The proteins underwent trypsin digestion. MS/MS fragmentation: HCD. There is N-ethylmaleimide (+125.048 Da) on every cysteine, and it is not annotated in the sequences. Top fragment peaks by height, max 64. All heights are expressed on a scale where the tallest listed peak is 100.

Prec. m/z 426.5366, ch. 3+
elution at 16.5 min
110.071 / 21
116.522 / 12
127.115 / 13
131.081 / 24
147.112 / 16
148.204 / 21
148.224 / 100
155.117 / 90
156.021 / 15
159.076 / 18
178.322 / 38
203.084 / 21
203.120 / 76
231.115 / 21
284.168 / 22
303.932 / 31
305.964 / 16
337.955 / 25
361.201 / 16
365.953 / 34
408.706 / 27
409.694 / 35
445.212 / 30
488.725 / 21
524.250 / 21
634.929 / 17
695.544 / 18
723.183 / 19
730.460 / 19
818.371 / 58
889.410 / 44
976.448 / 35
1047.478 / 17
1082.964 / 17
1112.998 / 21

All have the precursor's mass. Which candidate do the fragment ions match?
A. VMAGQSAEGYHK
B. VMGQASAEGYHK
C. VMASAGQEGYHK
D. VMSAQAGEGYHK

C, that is, VMASAGQEGYHK. Matched b and y ions by option: 7 for A, 5 for B, 11 for C and 7 for D.

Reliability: 98%
Annotation: y1 = 147.11; y2 = 284.17; y7 = 818.37; y7^2+ = 409.69; y8 = 889.41; y8^2+ = 445.21; y9 = 976.45; y9^2+ = 488.73; y10 = 1047.48; y10^2+ = 524.25; b2 = 231.12; a2 = 203.12; AS-CO internal = 131.08; AS internal = 159.08; MA internal = 203.08; immonium H = 110.07